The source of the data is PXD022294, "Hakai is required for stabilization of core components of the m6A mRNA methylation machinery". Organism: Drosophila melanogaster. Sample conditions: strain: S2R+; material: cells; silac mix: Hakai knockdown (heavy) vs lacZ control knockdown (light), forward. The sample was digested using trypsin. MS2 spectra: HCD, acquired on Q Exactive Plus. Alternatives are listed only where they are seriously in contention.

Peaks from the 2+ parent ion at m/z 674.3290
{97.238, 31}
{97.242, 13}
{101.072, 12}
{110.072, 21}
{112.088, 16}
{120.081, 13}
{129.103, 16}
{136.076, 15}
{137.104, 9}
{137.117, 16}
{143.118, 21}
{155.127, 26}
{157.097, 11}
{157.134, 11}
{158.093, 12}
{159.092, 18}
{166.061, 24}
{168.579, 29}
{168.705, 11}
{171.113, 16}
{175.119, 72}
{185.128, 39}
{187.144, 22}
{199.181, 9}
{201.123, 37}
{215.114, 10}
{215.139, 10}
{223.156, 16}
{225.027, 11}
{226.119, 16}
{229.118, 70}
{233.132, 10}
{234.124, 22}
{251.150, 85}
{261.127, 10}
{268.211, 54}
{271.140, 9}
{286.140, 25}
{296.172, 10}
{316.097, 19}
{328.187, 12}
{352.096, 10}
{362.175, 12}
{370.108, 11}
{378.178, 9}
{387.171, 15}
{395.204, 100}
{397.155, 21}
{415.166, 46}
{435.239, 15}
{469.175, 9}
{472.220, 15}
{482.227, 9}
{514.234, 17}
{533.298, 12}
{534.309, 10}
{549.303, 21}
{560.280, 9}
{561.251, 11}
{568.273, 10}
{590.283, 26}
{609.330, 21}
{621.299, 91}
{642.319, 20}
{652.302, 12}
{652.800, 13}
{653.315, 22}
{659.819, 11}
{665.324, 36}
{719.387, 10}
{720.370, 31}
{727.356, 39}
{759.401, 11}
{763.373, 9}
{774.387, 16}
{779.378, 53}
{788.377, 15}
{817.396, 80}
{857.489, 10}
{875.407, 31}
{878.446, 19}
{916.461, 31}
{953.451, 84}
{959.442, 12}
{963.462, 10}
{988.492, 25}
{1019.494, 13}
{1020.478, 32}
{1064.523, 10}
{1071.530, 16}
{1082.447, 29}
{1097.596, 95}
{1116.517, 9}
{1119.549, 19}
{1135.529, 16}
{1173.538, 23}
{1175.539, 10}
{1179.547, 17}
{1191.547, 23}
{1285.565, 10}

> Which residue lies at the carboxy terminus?
Arginine, symbol R.

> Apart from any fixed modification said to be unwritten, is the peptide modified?
Yes, the following: N-ethylmaleimide on C1.

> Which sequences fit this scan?
C[Nethylmaleimide]SVVGRPEYGR
Posterior probability: 99%

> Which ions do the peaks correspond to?
* 175.119 = y1
* 395.204 = y3
* 621.299 = y5
* 316.097 = b2
* 415.166 = b3
* 514.234 = b4
* 727.356 = b6
* 953.451 = b8
* 1116.517 = b9
* 1173.538 = b10
* 158.093 = y1-NH3
* 215.114 = y2-NH3
* 378.178 = y3-NH3
* 817.396 = y7-NH3
* 916.461 = y8-NH3
* 397.155 = b3-H2O
* 387.171 = a3
* 665.324 = p-H2O^2
* 112.088 = immonium R-NH3
* 136.076 = immonium Y

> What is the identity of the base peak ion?
The peak at m/z 395.204 is assigned to y3, which represents the last 3 residues (YGR), charge 1+.